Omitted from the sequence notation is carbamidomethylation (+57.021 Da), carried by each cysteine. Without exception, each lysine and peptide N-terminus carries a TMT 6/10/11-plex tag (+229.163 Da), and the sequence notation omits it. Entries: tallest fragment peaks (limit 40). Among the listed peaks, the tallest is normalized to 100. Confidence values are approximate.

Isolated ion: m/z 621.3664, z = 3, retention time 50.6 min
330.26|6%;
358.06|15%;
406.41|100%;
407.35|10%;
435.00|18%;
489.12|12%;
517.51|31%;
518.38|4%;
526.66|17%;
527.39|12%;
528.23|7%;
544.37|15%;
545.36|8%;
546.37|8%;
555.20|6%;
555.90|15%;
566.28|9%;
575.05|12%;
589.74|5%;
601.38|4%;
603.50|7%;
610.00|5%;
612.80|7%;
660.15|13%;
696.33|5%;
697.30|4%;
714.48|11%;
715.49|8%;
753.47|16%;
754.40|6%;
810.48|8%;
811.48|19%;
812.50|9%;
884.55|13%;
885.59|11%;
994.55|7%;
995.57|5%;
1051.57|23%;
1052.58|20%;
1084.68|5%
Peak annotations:
330.26 a2
358.06 b2
406.41 b7++
435.00 b8++
517.51 y9-H2O++
526.66 y9++
527.39 y4-NH3
544.37 y4
566.28 b4-H2O
601.38 b11-H2O++
660.15 b12++
696.33 y13++
811.48 b7
812.50 b7 isotope
994.55 y8
995.57 y8 isotope
1051.57 y9
Likeliest peptide: GALIGVAGSTYVNRVR (tentative, 45%)
Neutral mass: 1861.077 Da

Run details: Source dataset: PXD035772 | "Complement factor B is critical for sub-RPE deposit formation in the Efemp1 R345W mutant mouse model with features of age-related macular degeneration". Taxon: Mus musculus. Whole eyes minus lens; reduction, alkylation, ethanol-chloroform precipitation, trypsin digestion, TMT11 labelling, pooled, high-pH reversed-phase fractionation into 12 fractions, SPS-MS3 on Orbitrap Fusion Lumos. For digestion, trypsin was used. Instrument: Orbitrap Fusion Lumos, CID. Fragments were measured at unit resolution, so match them within 0.5 m/z.